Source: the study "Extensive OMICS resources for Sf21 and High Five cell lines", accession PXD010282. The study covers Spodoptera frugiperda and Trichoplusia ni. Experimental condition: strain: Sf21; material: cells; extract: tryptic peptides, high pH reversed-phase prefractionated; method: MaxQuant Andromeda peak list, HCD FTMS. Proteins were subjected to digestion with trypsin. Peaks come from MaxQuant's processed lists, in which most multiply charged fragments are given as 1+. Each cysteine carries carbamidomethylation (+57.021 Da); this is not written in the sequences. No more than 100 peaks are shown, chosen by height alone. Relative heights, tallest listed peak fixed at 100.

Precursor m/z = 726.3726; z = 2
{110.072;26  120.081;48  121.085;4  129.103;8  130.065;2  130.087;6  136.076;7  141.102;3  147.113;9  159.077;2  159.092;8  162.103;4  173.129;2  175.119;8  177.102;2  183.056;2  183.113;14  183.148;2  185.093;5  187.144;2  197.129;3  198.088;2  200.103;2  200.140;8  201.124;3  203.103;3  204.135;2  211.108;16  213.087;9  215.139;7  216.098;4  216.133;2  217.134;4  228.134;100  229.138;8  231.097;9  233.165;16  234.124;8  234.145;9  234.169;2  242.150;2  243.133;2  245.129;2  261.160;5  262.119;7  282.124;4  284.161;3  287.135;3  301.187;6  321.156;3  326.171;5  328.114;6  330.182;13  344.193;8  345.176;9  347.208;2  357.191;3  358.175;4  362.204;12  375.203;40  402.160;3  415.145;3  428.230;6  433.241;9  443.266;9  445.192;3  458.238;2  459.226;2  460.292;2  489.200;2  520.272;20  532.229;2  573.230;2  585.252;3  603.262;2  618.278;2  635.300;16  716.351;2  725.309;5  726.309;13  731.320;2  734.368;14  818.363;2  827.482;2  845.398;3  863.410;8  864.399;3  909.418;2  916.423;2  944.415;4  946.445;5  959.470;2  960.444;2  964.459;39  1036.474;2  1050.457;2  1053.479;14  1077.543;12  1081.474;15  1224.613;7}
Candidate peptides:
* LNFITEVDSAQSK (99%)
Elemental formula: C63H102N16O23; Precursor mass error: +0.2 ppm
Interpreted peaks:
ion	m/z
F immonium	120.081
F immonium 13C	121.085
y1-18	129.103
y1-17	130.087
y1	147.113
internal SA	159.077
internal IT-28	187.144
internal IT-18	197.129
internal QS-18	198.088
internal AQ	200.103
a2	200.140
internal TE-28	203.103
b2-17	211.108
internal TE-18	213.087
internal IT	215.139
internal QS	216.098
y2-18	216.133
b2	228.134
b2 13C	229.138
internal TE	231.097
internal FI-28	233.165
internal NF-28	234.124
y2	234.145
internal FI-28 13C	234.169
internal FI	261.160
internal NF	262.119
internal SAQ	287.135
y3-18	344.193
y3-17	345.176
a3	347.208
b3-18	357.191
b3-17	358.175
y3	362.204
b3	375.203
internal DSAQ	402.160
y4	433.241
internal TEVD	445.192
y5	520.272
y6-17	618.278
y6	635.300
y7-18	716.351
y7	734.368
y8-18	845.398
y8	863.410
y9-18	946.445
y9	964.459
y10	1077.543
y11	1224.613